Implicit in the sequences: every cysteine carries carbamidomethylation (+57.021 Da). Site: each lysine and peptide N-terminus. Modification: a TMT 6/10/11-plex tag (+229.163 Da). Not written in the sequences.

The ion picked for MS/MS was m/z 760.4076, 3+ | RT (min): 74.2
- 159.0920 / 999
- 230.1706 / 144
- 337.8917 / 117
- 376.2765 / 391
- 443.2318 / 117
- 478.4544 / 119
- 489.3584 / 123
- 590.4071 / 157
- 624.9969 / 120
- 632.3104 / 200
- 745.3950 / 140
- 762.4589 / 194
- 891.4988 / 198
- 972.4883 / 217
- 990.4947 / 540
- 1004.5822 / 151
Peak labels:
- 376.2765: y1
- 489.3584: y2
- 590.4071: y3
- 762.4589: y5
- 891.4988: y6
- 1004.5822: y7
- 632.3104: b4
- 745.3950: b5
- 990.4947: b8
- 972.4883: b8-H2O
- 159.0920: W immonium
- 230.1706: cleaved tag
Putative IDs:
#1 DGTELTGSWVIEGDTLK [high]
Modifications: only the fixed ones
Error: -3.9 ppm
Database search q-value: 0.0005
Organism: Danio rerio
Peptide ends: one end was not made by the enzyme
Order not shown by the fragments: D1-E4, T6-S8, W9-V10, G13-D14

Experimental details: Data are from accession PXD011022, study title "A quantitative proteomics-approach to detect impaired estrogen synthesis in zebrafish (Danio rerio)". The sample under study is from Danio rerio. Zebrafish were exposed for 21 days to the aromatase inhibitor fadrozole at 0, 0.1, 1 and 10 µg/L in a fish short-term reproduction assay to link aromatase inhibition with reproductive effects. Liver and gonad proteomes of each sex were quantified by TMT-6plex, with the dose groups and replicates pooled into one multiplexed run per tissue. Conditions of this sample: material: liver; time: 21 days exposure. Proteins were proteolysed with trypsin. The peptides were measured on Q Exactive.